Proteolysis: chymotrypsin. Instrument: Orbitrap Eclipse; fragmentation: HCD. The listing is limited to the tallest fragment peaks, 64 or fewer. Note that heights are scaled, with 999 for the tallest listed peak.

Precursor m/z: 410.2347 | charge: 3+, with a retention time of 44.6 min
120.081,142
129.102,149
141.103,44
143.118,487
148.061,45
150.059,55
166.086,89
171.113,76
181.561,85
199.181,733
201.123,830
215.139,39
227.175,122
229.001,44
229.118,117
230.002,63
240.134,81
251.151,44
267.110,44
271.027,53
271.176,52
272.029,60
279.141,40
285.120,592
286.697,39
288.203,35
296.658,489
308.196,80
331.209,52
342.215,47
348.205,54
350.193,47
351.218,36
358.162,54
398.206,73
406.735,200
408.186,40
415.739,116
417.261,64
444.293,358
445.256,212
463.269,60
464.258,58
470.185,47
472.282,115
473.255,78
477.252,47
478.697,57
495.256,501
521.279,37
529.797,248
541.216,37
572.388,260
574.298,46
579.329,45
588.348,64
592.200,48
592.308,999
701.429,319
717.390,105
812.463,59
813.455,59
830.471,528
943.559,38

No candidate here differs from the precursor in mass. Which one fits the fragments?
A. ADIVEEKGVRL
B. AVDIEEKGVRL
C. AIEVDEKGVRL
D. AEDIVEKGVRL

B: AVDIEEKGVRL. Matched b and y ions per candidate: 9 for A, 13 for B, 7 for C and 7 for D.

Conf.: 99%
Fragment annotation:
143.118: a2
171.113: b2
271.176: y2-NH3
286.697: y5++
288.203: y2
342.215: y6-H2O++
351.218: y6++
358.162: DIE internal
406.735: y7-H2O++
415.739: y7++
444.293: y4
472.282: y8++
521.279: y9-NH3++
529.797: y9++
572.388: y5
579.329: y10++
701.429: y6
812.463: y7-H2O
830.471: y7
943.559: y8